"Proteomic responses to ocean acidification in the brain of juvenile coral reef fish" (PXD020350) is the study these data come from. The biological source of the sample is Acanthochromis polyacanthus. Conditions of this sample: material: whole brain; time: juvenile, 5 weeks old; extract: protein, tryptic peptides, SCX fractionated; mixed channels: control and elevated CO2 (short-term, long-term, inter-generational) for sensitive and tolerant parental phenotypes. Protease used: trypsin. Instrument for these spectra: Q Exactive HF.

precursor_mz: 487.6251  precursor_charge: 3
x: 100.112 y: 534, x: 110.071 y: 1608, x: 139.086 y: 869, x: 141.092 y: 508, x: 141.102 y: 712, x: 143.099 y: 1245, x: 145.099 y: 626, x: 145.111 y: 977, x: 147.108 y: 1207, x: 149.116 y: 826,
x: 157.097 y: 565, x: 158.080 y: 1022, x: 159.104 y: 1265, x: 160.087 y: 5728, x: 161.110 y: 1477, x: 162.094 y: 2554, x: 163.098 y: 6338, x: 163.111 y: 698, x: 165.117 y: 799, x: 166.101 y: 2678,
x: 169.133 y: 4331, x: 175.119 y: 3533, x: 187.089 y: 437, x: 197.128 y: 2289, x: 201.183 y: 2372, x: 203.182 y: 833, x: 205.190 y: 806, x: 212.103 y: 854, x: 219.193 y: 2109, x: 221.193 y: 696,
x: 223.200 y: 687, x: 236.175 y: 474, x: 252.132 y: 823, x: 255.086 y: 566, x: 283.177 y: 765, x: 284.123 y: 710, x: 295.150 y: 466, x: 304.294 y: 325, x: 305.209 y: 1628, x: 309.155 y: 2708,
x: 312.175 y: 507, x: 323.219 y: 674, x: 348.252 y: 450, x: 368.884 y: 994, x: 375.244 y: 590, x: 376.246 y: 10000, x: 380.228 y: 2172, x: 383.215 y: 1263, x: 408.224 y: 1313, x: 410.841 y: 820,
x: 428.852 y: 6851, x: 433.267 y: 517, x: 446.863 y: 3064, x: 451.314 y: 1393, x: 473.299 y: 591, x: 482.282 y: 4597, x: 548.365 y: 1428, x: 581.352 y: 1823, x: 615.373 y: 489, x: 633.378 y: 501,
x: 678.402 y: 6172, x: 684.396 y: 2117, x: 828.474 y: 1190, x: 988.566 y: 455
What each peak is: Imm-H at 110.071, y1 at 175.119, int PGG at 212.103, int PPG at 252.132, y2-NH3 at 295.150, tag ion at 305.209, int PPGG at 309.155, y2 at 312.175, a1 at 348.252, b1 at 376.246, y3 at 383.215, int PPGGV at 408.224, b2 at 473.299, y4 at 482.282, y5 at 581.352, y6 at 678.402, b5 at 684.396, y10 at 988.566
First choice: (+304.21)-APPGGVPVVAHR
Estimated confidence: confident
Other possibilities: none close
Monoisotopic mass: 1459.8566 Da | Error: -2.2 ppm | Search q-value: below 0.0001 | Source protein: Glycerophosphodiester phosphodiesterase 1 (A0A3Q1FGG6) | Residues: 60-71